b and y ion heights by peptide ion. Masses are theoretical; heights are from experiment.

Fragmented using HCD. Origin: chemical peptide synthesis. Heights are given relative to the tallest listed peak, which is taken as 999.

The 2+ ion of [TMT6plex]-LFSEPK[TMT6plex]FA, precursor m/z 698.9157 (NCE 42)
343.254 799 b1+
490.323 360 b2+
577.355 250 b3+
580.858 110 b6++
594.381 90 y3+
691.434 999 y4+
706.397 509 b4+
803.450 60 b5+
820.477 140 y5+
907.509 120 y6+
1054.577 140 y7+

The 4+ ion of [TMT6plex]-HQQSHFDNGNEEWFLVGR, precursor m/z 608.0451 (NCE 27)
175.119 60 y1+
222.650 20 y4++
232.140 210 y2+
296.184 60 y5++
312.177 20 b3++
331.209 440 y3+
367.229 40 b1+
389.224 80 y6++
424.222 20 b5++
427.537 30 b9+++
444.293 719 y4+
465.551 60 b10+++
495.288 10 b2+
497.756 20 b6++
508.566 90 b11+++
518.267 10 y8++
551.580 20 b12+++
555.270 70 b7++
591.361 869 y5+
603.799 60 y10++
612.291 100 b8++
613.606 70 b13+++
623.346 30 b3+
640.802 260 b9++
697.824 370 b10++
710.378 30 b4+
762.345 500 b11++
777.441 470 y6+
826.866 999 b12++
847.437 40 b5+
919.906 170 b13++
993.440 50 b14++
1035.526 20 y8+
1109.533 20 b7+

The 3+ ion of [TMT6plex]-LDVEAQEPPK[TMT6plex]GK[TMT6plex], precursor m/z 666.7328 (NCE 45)
343.254 200 b1+
376.276 110 y1+
395.781 20 y3++
433.297 270 y2+
444.308 210 y4++
458.281 999 b2+
492.834 300 y5++
557.350 340 b3+
686.392 699 b4+
757.429 350 b5+
790.555 70 y3+
885.488 240 b6+
887.608 210 y4+
984.661 220 y5+
1014.531 130 b7+
1111.583 20 b8+
1113.703 10 y6+

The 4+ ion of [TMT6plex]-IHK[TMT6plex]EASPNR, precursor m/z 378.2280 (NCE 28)
175.119 350 y1+
193.611 210 y3++
237.127 70 y4++
240.660 889 b2++
279.862 370 b3+++
289.162 90 y2+
322.876 999 b4+++
343.254 470 b1+
346.555 500 b5+++
375.566 250 b6+++
386.215 809 y3+
419.289 450 b3++
473.247 430 y4+
480.313 70 b2+
483.810 280 b4++
515.796 290 y7++
519.329 210 b5++
544.284 320 y5+
562.845 130 b6++
673.326 120 y6+

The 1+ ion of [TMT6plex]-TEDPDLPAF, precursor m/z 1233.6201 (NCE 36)
237.123 10 y2+
331.218 90 b1+
334.176 60 y3+
460.260 160 b2+
575.287 999 b3+
672.340 20 b4+
787.367 909 b5+
900.451 80 b6+
997.504 20 b7+
1068.541 10 b8+

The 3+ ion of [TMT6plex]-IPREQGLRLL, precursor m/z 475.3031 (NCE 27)
132.102 555 y1+
245.186 351 y2+
298.708 685 b3++
343.254 999 b1+
350.229 55 y6++
363.229 444 b4++
401.287 167 y3+
414.751 55 y7++
427.258 222 b5++
455.769 388 b6++
512.311 500 b7++
514.371 185 y4+
541.327 703 y9++
571.393 758 y5+
590.362 92 b8++
699.451 222 y6+
828.494 185 y7+

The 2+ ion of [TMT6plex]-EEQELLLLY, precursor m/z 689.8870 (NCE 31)
182.081 60 y1+
295.165 150 y2+
488.255 20 b2+
616.314 60 b3+
745.357 639 b4+
858.441 969 b5+
971.525 999 b6+
1084.609 370 b7+
1197.693 10 b8+

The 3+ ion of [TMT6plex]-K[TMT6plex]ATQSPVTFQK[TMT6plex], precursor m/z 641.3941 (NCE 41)
294.218 120 b1++
329.736 140 b2++
376.276 709 y1+
380.260 509 b3++
444.289 929 b4++
487.805 999 b5++
504.334 679 y2+
536.332 160 b6++
585.866 280 b7++
587.428 240 b1+
636.390 120 b8++
651.403 589 y3+
658.465 130 b2+
709.924 30 b9++
752.450 839 y4+
759.513 150 b3+
851.519 210 y5+
887.571 270 b4+
948.572 340 y6+
974.604 270 b5+
1035.604 120 y7+
1170.725 60 b7+
1264.710 40 y9+
1335.747 20 y10+

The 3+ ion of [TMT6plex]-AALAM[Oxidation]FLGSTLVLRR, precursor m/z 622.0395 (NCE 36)
175.119 999 y1+
272.190 49 y4++
301.207 195 b1+
328.732 97 y5++
331.220 49 y2+
372.244 244 b2+
379.256 122 y6++
422.772 122 y7++
444.304 97 y3+
451.283 171 y8++
485.328 390 b3+
507.825 171 y9++
543.373 146 y4+
556.366 975 b4+
581.359 219 y10++
656.457 122 y5+
703.401 609 b5+
757.504 73 y6+
844.536 73 y7+
845.500 97 b14++
850.469 171 b6+
901.558 268 y8+
1014.642 49 y9+

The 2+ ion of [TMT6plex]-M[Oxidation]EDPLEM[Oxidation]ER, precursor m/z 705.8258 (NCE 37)
175.119 879 y1+
304.162 200 y2+
377.206 80 b1+
451.197 120 y3+
506.248 80 b2+
621.275 839 b3+
718.328 80 b4+
790.376 999 y6+
831.412 160 b5+
905.403 80 y7+
960.455 120 b6+
1034.446 80 y8+
1107.490 80 b7+

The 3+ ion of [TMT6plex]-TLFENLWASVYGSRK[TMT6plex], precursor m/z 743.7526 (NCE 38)
266.692 35 y2++
310.208 23 y3++
331.218 999 b1+
338.719 105 y4++
376.276 593 y1+
420.250 174 y5++
444.302 755 b2+
469.785 105 y6++
513.301 174 y7++
532.377 23 y2+
548.819 232 y8++
591.370 430 b3+
619.409 23 y3+
641.859 395 y9++
676.430 232 y4+
698.401 163 y10++
720.413 558 b4+
755.422 325 y11++
819.944 221 y12++
834.456 848 b5+
839.494 337 y5+
893.478 349 y13++
927.491 70 b14++
938.562 116 y6+
947.540 837 b6+
950.020 267 y14++
1025.594 349 y7+
1096.631 383 y8+
1133.619 105 b7+
1204.656 58 b8+
1282.711 244 y9+
1291.688 46 b9+
1395.795 46 y10+
1509.838 35 y11+

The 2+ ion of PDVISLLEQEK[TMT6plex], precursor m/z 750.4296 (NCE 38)
213.087 949 b2+
312.155 999 b3+
376.276 310 y1+
425.239 130 b4+
505.318 250 y2+
512.271 90 b5+
625.356 40 b6+
633.377 300 y3+
762.419 440 y4+
875.504 380 y5+
988.588 140 y6+
1075.620 330 y7+
1188.704 70 y8+
1287.772 10 y9+

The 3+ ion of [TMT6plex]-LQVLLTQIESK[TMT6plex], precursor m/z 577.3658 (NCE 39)
232.158 20 y2++
343.254 80 b1+
376.276 340 y1+
463.308 759 y2+
471.313 370 b2+
570.381 999 b3+
592.350 979 y3+
683.465 949 b4+
705.434 450 y4+
796.549 410 b5+
833.493 80 y5+
897.597 120 b6+
934.541 50 y6+
1025.656 90 b7+

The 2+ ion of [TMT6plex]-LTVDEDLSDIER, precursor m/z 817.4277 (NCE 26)
175.119 519 y1+
304.162 50 y2+
343.254 460 b1+
417.246 849 y3+
444.302 220 b2+
532.273 40 y4+
543.370 180 b3+
619.305 50 y5+
658.397 679 b4+
732.389 979 y6+
787.440 160 b5+
847.416 140 y7+
902.467 999 b6+
976.458 549 y8+
1015.551 130 b7+
1091.485 190 y9+
1102.583 60 b8+
1190.554 140 y10+
1217.610 729 b9+
1291.601 509 y11+
1330.694 100 b10+
1459.737 280 b11+